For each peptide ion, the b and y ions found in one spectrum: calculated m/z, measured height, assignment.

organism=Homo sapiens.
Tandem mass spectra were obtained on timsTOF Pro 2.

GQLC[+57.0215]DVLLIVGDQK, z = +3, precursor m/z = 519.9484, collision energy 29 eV
- (546.288 100) = y5
- (574.229 93) = b5
- (447.220 91) = y4
- (275.171 83) = y2
- (899.466 81) = b8
- (659.372 79) = y6
- (673.297 76) = b6
- (772.456 68) = y7
- (885.540 50) = y8
- (786.381 38) = b7

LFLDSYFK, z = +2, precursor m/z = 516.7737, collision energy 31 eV
- (544.277 100) = y4
- (294.181 94) = y2
- (659.304 72) = y5
- (261.160 70) = b2
- (919.456 48) = y7
- (772.388 44) = y6
- (457.245 24) = y3

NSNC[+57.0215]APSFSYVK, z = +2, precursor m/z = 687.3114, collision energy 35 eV
- (827.430 100) = y7
- (730.377 53) = y6
- (547.193 45) = b5
- (316.125 42) = b3
- (1058.498 40) = y9
- (898.467 39) = y8
- (643.345 28) = y5
- (1172.541 21) = y10
- (496.277 20) = y4

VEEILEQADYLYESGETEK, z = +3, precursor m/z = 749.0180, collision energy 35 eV
- (471.245 100) = b4
- (841.430 100) = b7
- (358.161 77) = b3
- (942.405 69) = y8
- (563.267 66) = y5
- (713.372 62) = b6
- (779.342 59) = y7
- (584.329 57) = b5
- (912.467 55) = b8
- (650.299 41) = y6
- (1190.558 41) = b10

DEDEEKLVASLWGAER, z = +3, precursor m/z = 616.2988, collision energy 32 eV
- (618.299 100) = y5
- (432.220 53) = y4
- (818.416 45) = y7
- (515.240 33) = b9^2+
- (558.756 31) = b10^2+
- (615.298 28) = b11^2+
- (360.104 25) = b3
- (988.521 23) = y9
- (1029.474 23) = b9
- (618.189 21) = b5
- (1116.505 20) = b10
- (489.146 20) = b4
- (731.383 19) = y6
- (801.910 19) = y14^2+
- (889.453 18) = y8
- (1229.590 18) = b11
- (958.436 14) = b8
- (859.368 13) = b7
- (746.284 11) = b6
- (1101.605 11) = y10

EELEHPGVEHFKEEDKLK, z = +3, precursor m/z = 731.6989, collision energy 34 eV
- (638.278 100) = b5
- (388.292 94) = y3
- (778.409 94) = y13^2+
- (967.450 93) = b16^2+
- (729.883 91) = y12^2+
- (652.799 73) = b11^2+
- (911.460 72) = y15^2+
- (587.317 69) = y9^2+
- (735.331 67) = b6
- (259.092 64) = b2
- (968.002 60) = y16^2+
- (761.404 44) = y6
- (372.177 43) = b3
- (632.361 43) = y5
- (891.421 42) = b8
- (889.499 41) = y7
- (846.939 34) = y14^2+
- (1020.463 33) = b9
- (1036.567 33) = y8
- (501.219 26) = b4

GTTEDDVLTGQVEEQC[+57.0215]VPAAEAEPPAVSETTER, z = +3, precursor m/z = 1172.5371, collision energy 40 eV
- (543.775 100) = y10^2+
- (827.900 63) = y16^2+
- (831.373 44) = b8
- (1086.000 41) = y20^2+
- (821.400 40) = y7
- (1343.119 39) = y25^2+
- (892.437 38) = y8
- (1292.595 38) = y24^2+
- (1150.521 36) = y21^2+
- (635.299 32) = y5
- (957.449 31) = y18^2+
- (1216.569 31) = b12
- (1286.622 30) = y12
- (1117.501 28) = b11
- (989.442 26) = b10
- (1086.543 25) = y10
- (989.490 25) = y9
- (1415.665 25) = y13
- (718.289 25) = b7
- (722.332 24) = y6
- (1654.792 22) = y16
- (932.421 18) = b9
- (1215.585 15) = y11
- (1345.612 13) = b13

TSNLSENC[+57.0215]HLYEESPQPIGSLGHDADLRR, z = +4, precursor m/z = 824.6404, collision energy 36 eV
- (470.241 100) = y8^2+
- (816.434 99) = y15^2+
- (703.879 94) = y13^2+
- (832.846 90) = b14^2+
- (598.810 85) = y11^2+
- (303.130 75) = b3
- (924.472 72) = y17^2+
- (416.214 70) = b4
- (331.220 69) = y2
- (630.368 64) = y5
- (1196.613 24) = y11

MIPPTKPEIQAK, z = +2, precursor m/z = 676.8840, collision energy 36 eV
- (685.388 100) = y6
- (346.208 92) = y3
- (1011.583 81) = y9
- (459.293 69) = y4
- (588.335 58) = y5
- (813.483 54) = y7
- (1108.636 48) = y10
- (668.380 38) = b6

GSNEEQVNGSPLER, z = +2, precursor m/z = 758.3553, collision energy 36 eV
- (658.352 100) = y6
- (259.104 69) = b3
- (517.189 68) = b5
- (601.330 63) = y5
- (744.316 59) = b7
- (858.359 47) = b8
- (304.162 39) = y2
- (388.146 38) = b4
- (514.298 36) = y4
- (645.247 34) = b6

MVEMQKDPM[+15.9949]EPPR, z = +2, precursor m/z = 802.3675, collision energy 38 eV
- (360.159 100) = b3
- (862.380 89) = b7
- (985.477 83) = y8
- (742.355 82) = y6
- (857.382 80) = y7
- (369.224 77) = y3
- (1113.536 49) = y9
- (645.302 35) = y5

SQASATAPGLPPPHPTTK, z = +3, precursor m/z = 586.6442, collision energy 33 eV
- (874.478 100) = y8
- (437.743 97) = y8^2+
- (571.322 81) = y11^2+
- (777.425 79) = y7
- (771.917 68) = y16^2+
- (546.252 68) = b6
- (287.135 64) = b3
- (389.216 55) = y7^2+
- (1141.636 51) = y11
- (657.364 47) = y13^2+
- (374.167 47) = b4
- (617.289 47) = b7
- (583.320 44) = y5
- (446.261 44) = y4
- (806.410 43) = b17^2+
- (1044.584 29) = y10
- (771.363 29) = b9
- (987.562 25) = y9
- (680.373 20) = y6
- (1212.674 12) = y12

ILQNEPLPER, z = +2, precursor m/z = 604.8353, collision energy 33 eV
- (611.351 100) = y5
- (854.437 82) = y7
- (401.214 47) = y3
- (740.394 40) = y6
- (982.495 30) = y8
- (469.277 29) = b4
- (598.320 27) = b5
- (514.298 23) = y4
- (1095.579 21) = y9
- (227.175 21) = b2
- (355.234 18) = b3
- (304.162 15) = y2
- (808.456 13) = b7
- (695.372 12) = b6

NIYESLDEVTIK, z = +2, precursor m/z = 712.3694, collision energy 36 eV
- (817.467 100) = y7
- (904.499 97) = y8
- (520.240 86) = b4
- (589.356 84) = y5
- (391.198 80) = b3
- (720.356 60) = b6
- (607.272 60) = b5
- (704.383 58) = y6
- (1033.541 58) = y9
- (1196.604 46) = y10